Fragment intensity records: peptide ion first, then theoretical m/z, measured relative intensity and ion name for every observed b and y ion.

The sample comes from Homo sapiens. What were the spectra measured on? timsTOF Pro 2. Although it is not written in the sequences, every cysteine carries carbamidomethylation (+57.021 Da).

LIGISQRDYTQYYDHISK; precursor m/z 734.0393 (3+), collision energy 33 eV
[
(227.1754, 50) b2,
(234.1448, 28) y2,
(284.1969, 24) b3,
(347.2289, 32) y3,
(381.6927, 46) y6++,
(397.2809, 28) b4,
(484.2878, 57) y4,
(484.3130, 3) b5,
(574.3090, 27) b10++,
(577.7775, 36) y9++,
(599.3148, 26) y5,
(638.3383, 36) b11++,
(659.3091, 63) y10++,
(762.3781, 32) y6,
(858.9025, 13) y13++,
(858.9150, 27) b14++,
(902.4185, 82) y14++,
(925.4414, 11) y7,
(927.4445, 39) b15++,
(958.9605, 26) y15++,
(987.4713, 100) y16++,
(1044.0133, 31) y17++,
(1046.5629, 24) b9,
(1053.5000, 42) y8,
(1147.6106, 15) b10,
(1154.5476, 29) y9,
(1275.6692, 7) b11
]

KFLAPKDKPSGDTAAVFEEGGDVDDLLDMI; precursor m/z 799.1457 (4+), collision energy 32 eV
[
(263.1424, 78) y2,
(378.1693, 50) y3,
(400.7369, 50) b7++,
(460.2918, 44) b4,
(464.7844, 55) b8++,
(491.2534, 21) y4,
(513.3107, 66) b9++,
(604.3375, 49) y5,
(719.3644, 32) y6,
(728.8934, 100) b14++,
(764.4119, 81) b15++,
(800.4665, 39) b7,
(813.9461, 82) b16++,
(834.3914, 43) y7,
(887.4803, 90) b17++,
(933.4598, 64) y8,
(952.0016, 49) b18++,
(1016.5229, 60) b19++,
(1045.0337, 34) b20++,
(1048.4867, 33) y9,
(1105.5082, 35) y10,
(1131.0579, 35) b22++,
(1162.5297, 38) y11,
(1180.5920, 88) b23++,
(1291.5723, 34) y12,
(1295.6190, 49) b25++,
(1352.1610, 52) b26++,
(1420.6149, 28) y13
]

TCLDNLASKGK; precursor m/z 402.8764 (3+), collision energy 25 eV
[
(204.1343, 28) y2,
(262.0856, 67) b2,
(332.2292, 43) y3,
(375.1697, 36) b3,
(419.2613, 38) y4,
(490.1966, 33) b4,
(490.2984, 58) y5,
(553.2872, 100) y10++,
(603.3824, 48) y6,
(604.2396, 30) b5,
(717.4254, 42) y7,
(832.4523, 27) y8,
(945.5364, 42) y9
]

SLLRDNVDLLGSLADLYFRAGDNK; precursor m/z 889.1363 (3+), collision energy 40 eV
[
(457.2405, 94) b8++,
(470.3085, 65) b4,
(504.2412, 92) y5,
(542.2827, 88) y9++,
(570.3246, 84) b10++,
(598.8353, 61) b11++,
(635.3148, 16) y11++,
(642.3513, 89) b12++,
(660.3423, 70) y6,
(691.8568, 100) y12++,
(735.3728, 91) y13++,
(763.8835, 61) y14++,
(798.4468, 40) b7,
(807.4108, 34) y7,
(820.4255, 59) y15++,
(876.9676, 52) y16++,
(970.4741, 60) y8,
(1003.5333, 69) b18++,
(1026.5579, 49) b9,
(1081.5839, 59) b19++,
(1083.5582, 13) y9,
(1139.6418, 46) b10,
(1196.6633, 39) b11,
(1198.5851, 73) y10,
(1203.1266, 34) b22++,
(1269.6222, 31) y11,
(1283.6954, 62) b12,
(1382.7063, 44) y12,
(1396.7794, 45) b13,
(1526.7598, 14) y14,
(1582.8435, 59) b15
]

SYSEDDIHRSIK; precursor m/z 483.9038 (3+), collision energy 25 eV
[
(251.1026, 7) b2,
(260.1969, 6) y2,
(320.6981, 7) y5++,
(338.1347, 8) b3,
(347.2289, 5) y3,
(377.2401, 6) y6++,
(434.7536, 5) y7++,
(467.1772, 6) b4,
(492.2671, 13) y8++,
(503.3300, 7) y4,
(556.7884, 6) y9++,
(600.3044, 100) y10++,
(640.3889, 12) y5,
(681.8361, 9) y11++,
(753.4730, 6) y6,
(868.4999, 1) y7,
(983.5269, 5) y8,
(1199.6014, 4) y10
]

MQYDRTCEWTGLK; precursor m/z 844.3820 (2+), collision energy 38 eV
[
(418.2660, 72) y4,
(733.3879, 26) y6,
(994.4662, 75) y8,
(1084.4187, 61) b8,
(1150.5674, 54) y9,
(1265.5942, 33) y10,
(1428.6576, 17) y11,
(1541.6511, 100) b12
]

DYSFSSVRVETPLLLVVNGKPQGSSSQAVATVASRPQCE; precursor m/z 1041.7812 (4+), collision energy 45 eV
[
(533.2025, 67) y4,
(689.3035, 42) y5,
(741.3672, 48) b13++,
(776.3356, 51) y6,
(797.9092, 100) b14++,
(847.3727, 57) y7,
(854.4512, 73) b15++,
(903.9855, 42) b16++,
(946.4411, 80) y8,
(953.5197, 31) b17++,
(1041.5000, 92) b9,
(1044.5106, 54) y20++,
(1047.4888, 34) y9,
(1118.5259, 34) y10,
(1287.6818, 19) b24++,
(1288.6315, 24) y12
]

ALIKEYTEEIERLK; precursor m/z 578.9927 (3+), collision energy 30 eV
[
(394.2372, 88) y6++,
(416.2980, 69) y3,
(426.3075, 43) b4,
(458.7585, 34) y7++,
(539.2768, 55) b9++,
(545.3406, 63) y4,
(555.3501, 30) b5,
(595.8188, 38) b10++,
(655.3353, 52) y10++,
(658.4246, 30) y5,
(718.4134, 39) b6,
(719.3828, 100) y11++,
(738.3907, 47) b12++,
(775.9249, 11) y12++,
(787.4672, 46) y6,
(794.9327, 43) b13++,
(819.4611, 52) b7,
(832.4669, 33) y13++,
(916.5098, 32) y7,
(948.5037, 45) b8,
(1017.5575, 32) y8,
(1077.5463, 29) b9,
(1180.6208, 30) y9,
(1309.6635, 44) y10
]

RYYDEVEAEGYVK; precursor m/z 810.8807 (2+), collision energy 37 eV
[
(409.2445, 53) y3,
(466.2660, 38) y4,
(595.3086, 73) y5,
(598.2620, 63) b4,
(666.3457, 92) y6,
(727.3046, 100) b5,
(955.4156, 95) b7,
(1023.4993, 42) y9,
(1026.4528, 73) b8,
(1155.4952, 94) b9,
(1212.5167, 72) b10,
(1375.5801, 36) b11,
(1474.6486, 46) b12
]

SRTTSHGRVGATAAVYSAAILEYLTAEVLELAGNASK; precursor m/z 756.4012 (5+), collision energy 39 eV
[
(234.1448, 17) y2,
(305.1819, 22) y3,
(419.2249, 18) y4,
(476.2463, 56) y5,
(491.7625, 24) b9++,
(501.2849, 17) y10++,
(520.2732, 14) b10++,
(547.2834, 81) y6,
(555.7917, 34) b11++,
(601.3248, 16) y12++,
(606.3156, 23) b12++,
(641.8342, 50) b13++,
(660.3675, 56) y7,
(670.3267, 17) b6,
(677.3527, 40) b14++,
(726.8870, 100) b15++,
(789.4101, 48) y8,
(789.9223, 23) y15++,
(808.4186, 27) b16++,
(851.9346, 28) b17++,
(854.4436, 19) y16++,
(883.4493, 7) b8,
(887.4532, 39) b18++,
(902.4942, 55) y9,
(922.9717, 72) b19++,
(967.5277, 11) y18++,
(979.5138, 21) b20++,
(1001.5626, 18) y10,
(1036.0558, 16) b21++,
(1100.5771, 36) b22++,
(1130.6052, 24) y11,
(1163.6124, 13) y22++,
(1182.1088, 18) b23++,
(1201.6423, 23) y12,
(1238.6508, 19) b24++,
(1302.6899, 25) y13,
(1370.2262, 2) y27++,
(1389.2145, 12) b27++,
(1415.7740, 12) y14,
(1438.7487, 12) b28++,
(1578.8374, 11) y15
]

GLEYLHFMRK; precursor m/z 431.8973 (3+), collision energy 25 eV
[
(359.6945, 20) y5++,
(416.2365, 33) y6++,
(434.2544, 20) y3,
(497.7682, 21) y7++,
(562.2895, 100) y8++,
(581.3228, 40) y4,
(718.3817, 23) y5,
(831.4658, 21) y6
]

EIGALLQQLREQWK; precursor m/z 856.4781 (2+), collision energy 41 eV
[
(243.1339, 27) b2,
(371.1925, 24) b4,
(484.2766, 77) b5,
(590.2933, 100) y4,
(725.4192, 41) b7,
(746.3944, 64) y5,
(853.4778, 89) b8,
(859.4785, 84) y6,
(987.5370, 71) y7,
(1115.5956, 96) y8,
(1228.6797, 98) y9,
(1379.7642, 86) b12,
(1565.8435, 96) b13
]

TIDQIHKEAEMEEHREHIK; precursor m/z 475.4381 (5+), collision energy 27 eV
[
(260.1969, 66) y2,
(410.2328, 73) y6++,
(539.2755, 71) y8++,
(604.7957, 77) y9++,
(682.3995, 48) y5,
(704.8355, 65) y11++,
(708.3675, 47) b6,
(819.4584, 66) y6,
(833.4043, 100) y13++,
(901.9338, 70) y14++,
(948.5010, 14) y7,
(958.4758, 47) y15++,
(965.5051, 60) b8,
(1077.5436, 40) y8
]